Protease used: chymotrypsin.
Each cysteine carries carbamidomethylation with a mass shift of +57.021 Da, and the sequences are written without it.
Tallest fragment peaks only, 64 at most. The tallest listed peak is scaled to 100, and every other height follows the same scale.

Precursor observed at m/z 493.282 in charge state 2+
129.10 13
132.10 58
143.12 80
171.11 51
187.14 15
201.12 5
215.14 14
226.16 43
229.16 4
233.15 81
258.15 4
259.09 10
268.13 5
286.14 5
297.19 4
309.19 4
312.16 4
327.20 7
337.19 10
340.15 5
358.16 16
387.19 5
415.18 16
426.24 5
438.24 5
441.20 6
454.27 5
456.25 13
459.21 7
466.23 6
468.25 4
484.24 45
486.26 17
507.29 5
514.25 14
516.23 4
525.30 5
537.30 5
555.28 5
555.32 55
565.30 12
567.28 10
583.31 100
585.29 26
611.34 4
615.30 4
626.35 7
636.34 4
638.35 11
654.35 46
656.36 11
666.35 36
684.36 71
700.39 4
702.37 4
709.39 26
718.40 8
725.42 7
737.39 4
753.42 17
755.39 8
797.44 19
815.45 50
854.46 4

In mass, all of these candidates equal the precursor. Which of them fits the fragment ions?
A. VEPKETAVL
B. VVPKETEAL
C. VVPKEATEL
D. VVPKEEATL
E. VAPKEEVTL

Which one? E, VAPKEEVTL. The b and y ions that match come to 6 for A, 2 for B, 3 for C, 4 for D and 9 for E.

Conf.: 0.99
Explained peaks: 132.10 -> y1; 143.12 -> a2; 171.11 -> b2; 215.14 -> y2-H2O; 233.15 -> y2; 297.19 -> int. APK; 340.15 -> int. EEV-H2O; 358.16 -> int. EEV; 387.19 -> int. KEE; 426.24 -> int. APKE; 459.21 -> int. EEVT; 484.24 -> int. PKEE; 486.26 -> int. KEEV; 507.29 -> b5-H2O; 525.30 -> b5; 583.31 -> int. PKEEV; 626.35 -> a6; 636.34 -> b6-H2O; 654.35 -> b6; 684.36 -> int. PKEEVT; 700.39 -> y6-H2O; 718.40 -> y6; 725.42 -> a7; 753.42 -> b7; 797.44 -> y7-H2O; 815.45 -> y7; 854.46 -> b8